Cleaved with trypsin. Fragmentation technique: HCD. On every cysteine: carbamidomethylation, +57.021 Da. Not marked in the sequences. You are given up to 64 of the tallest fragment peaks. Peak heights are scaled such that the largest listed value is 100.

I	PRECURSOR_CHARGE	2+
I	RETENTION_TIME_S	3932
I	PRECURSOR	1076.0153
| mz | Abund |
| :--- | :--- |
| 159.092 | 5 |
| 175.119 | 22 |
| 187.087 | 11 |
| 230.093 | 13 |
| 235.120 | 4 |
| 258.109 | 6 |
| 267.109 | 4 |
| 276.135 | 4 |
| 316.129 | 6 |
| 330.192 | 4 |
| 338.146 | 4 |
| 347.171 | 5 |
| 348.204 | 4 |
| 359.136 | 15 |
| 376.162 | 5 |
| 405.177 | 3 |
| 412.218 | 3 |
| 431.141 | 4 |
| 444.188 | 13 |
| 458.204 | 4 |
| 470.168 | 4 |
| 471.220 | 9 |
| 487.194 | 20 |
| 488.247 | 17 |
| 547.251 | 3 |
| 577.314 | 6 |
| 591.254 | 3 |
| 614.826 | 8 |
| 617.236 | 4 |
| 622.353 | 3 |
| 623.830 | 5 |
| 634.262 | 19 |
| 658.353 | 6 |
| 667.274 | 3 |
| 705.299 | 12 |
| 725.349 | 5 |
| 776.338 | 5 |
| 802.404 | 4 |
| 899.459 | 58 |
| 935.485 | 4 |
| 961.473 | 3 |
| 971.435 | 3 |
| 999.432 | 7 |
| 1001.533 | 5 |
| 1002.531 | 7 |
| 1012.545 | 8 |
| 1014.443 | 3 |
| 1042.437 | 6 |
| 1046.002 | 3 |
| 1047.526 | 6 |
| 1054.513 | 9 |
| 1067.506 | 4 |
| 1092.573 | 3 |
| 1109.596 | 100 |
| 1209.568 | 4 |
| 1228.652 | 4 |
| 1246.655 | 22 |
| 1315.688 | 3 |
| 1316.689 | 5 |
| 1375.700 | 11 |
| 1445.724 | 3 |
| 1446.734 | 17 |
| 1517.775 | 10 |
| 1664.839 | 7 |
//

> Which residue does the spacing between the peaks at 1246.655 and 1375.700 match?
That is a gap of 129.045, so it matches glutamate (E) (residue mass 129.043).

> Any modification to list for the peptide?
Yes, it is modified: carbamylation on the N-terminus.

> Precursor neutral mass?
The calculation (m/z − 1.00728) × 2 returns 2150.016 Da.

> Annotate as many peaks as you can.
m/z 175.119: y1
m/z 488.247: y4
m/z 658.353: y6
m/z 802.404: y8
m/z 899.459: y9
m/z 1012.545: y10
m/z 1109.596: y11
m/z 1246.655: y12
m/z 623.830: y12^2+
m/z 1375.700: y13
m/z 1446.734: y14
m/z 1517.775: y15
m/z 1664.839: y16
m/z 961.473: y18^2+
m/z 230.093: b1
m/z 359.136: b2
m/z 487.194: b3
m/z 634.262: b4
m/z 705.299: b5
m/z 776.338: b6
m/z 1042.437: b8
m/z 471.220: y4-NH3
m/z 1092.573: y11-NH3
m/z 1228.652: y12-H2O
m/z 614.826: y12-H2O^2+
m/z 470.168: b3-NH3
m/z 617.236: b4-NH3
m/z 1014.443: a8
m/z 1067.506: prec-NH3^2+
m/z 235.120: internal HP
m/z 258.109: internal EQ
m/z 267.109: internal EH
m/z 276.135: internal QF
m/z 338.146: internal AEH
m/z 347.171: internal QFA
m/z 348.204: internal HPL
m/z 405.177: internal EQF
m/z 412.218: internal PGSGL
m/z 159.092: imm. W

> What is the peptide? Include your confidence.
1. [Carbamyl]-WEQFAAEHPLPGSGLPTDR: near certain

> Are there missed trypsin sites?
No missed cleavages.